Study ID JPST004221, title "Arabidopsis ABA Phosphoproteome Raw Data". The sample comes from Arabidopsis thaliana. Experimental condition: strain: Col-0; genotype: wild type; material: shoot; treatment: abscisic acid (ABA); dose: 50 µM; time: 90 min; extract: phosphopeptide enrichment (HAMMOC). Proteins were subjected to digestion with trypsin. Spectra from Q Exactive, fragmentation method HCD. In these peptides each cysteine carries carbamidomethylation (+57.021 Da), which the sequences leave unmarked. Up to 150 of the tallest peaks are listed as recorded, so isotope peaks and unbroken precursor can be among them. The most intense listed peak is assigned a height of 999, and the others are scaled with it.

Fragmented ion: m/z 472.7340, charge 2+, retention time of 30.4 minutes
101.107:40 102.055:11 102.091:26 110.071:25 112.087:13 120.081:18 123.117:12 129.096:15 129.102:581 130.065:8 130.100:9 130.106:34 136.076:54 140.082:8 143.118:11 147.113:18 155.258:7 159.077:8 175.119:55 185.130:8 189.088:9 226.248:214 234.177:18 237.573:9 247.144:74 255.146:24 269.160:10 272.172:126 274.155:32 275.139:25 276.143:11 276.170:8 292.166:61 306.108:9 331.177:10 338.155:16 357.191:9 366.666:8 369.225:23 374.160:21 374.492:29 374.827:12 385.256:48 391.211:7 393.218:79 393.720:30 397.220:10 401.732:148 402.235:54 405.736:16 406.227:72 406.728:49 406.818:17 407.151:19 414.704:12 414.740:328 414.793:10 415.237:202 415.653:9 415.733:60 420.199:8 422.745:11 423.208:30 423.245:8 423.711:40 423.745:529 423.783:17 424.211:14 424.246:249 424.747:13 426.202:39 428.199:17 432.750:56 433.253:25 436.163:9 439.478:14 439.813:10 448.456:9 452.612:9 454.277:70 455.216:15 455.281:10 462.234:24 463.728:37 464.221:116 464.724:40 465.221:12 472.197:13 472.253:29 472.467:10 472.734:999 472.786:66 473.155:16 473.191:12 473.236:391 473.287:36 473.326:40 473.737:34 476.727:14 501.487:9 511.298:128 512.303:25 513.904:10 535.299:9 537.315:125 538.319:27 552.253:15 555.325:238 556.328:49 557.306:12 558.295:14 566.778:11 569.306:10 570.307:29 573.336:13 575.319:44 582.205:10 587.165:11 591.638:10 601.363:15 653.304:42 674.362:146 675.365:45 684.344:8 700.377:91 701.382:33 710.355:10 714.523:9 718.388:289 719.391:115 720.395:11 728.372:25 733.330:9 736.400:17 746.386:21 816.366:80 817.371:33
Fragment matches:
175.119  y1 +R
272.172  y2 +P
385.256  y3 +L
552.253  y4 +S[+79.9663]
653.304  y5 +T
816.366  y6 +Y
292.166  b2 +KY
255.146  y2-NH3
454.277  y4-H3PO4
555.325  y5-H3PO4
718.388  y6-H3PO4
274.155  b2-H2O
275.139  b2-NH3
462.234  b4-H3PO4
575.319  b5-H3PO4
101.107  a1
423.745  p-H3PO4++
463.728  p-H2O++
464.221  p-NH3++
472.734  p++
112.087  imm(R-NH3)
136.076  imm(Y)
276.143  b2-NH3 iso1
424.246  p-H3PO4++ iso1
424.747  p-H3PO4++ iso2
455.281  y4-H3PO4 iso1
464.724  p-NH3++ iso1
465.221  p-NH3++ iso2
556.328  y5-H3PO4 iso1
719.391  y6-H3PO4 iso1
720.395  y6-H3PO4 iso2
817.371  y6 iso1
Candidate: KYTS[+79.9663]LPR
Estimated confidence: 0.99
Elemental formula: C39H66N11O14P | Calculated mass: 943.4528 Da | Mass error: +0.6 ppm | Intensity explained: 45% | Bonds covered: 6 of 6 | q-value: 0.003